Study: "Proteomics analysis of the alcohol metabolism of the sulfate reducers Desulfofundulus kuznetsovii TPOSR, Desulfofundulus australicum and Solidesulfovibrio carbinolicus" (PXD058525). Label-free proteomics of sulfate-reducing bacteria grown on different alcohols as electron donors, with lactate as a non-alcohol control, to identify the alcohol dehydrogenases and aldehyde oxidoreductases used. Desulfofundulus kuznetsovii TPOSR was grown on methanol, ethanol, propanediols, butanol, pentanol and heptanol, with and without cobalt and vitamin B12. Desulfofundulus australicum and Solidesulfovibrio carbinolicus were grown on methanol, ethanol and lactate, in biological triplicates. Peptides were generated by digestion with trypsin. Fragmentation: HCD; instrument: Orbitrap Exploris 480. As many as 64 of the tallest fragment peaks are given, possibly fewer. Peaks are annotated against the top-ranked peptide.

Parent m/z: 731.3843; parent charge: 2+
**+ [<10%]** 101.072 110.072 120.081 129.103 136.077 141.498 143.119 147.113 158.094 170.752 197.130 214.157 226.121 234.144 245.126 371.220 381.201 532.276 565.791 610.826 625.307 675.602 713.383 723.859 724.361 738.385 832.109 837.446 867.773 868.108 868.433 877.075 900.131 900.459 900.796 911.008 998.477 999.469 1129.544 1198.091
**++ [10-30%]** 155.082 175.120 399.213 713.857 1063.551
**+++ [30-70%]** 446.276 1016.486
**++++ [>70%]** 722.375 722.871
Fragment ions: {"y1": 175.120, "y4": 446.276, "y6": 724.361, "y7": 837.446, "y9": 1063.551, "y9(2+)": 532.276, "b3": 399.213, "b5": 625.307, "b6": 738.385, "b8": 1016.486, "b9": 1129.544, "y1-NH3": 158.094, "y2-NH3": 245.126, "b3-H2O": 381.201, "b8-H2O": 998.477, "b8-NH3": 999.469, "a1": 101.072, "a3": 371.220, "precursor-H2O(2+)": 722.375, "precursor-NH3(2+)": 722.871, "imm Y": 136.077}
Candidate: QNRPELYDLASR
ID confidence: 99%
PTMs: none; Precursor error: +11.5 ppm; Intensity explained: 73%; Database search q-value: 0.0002; Order not fixed by the main ion series: Q1-R3, P4-E5, Y7-D8, A10-S11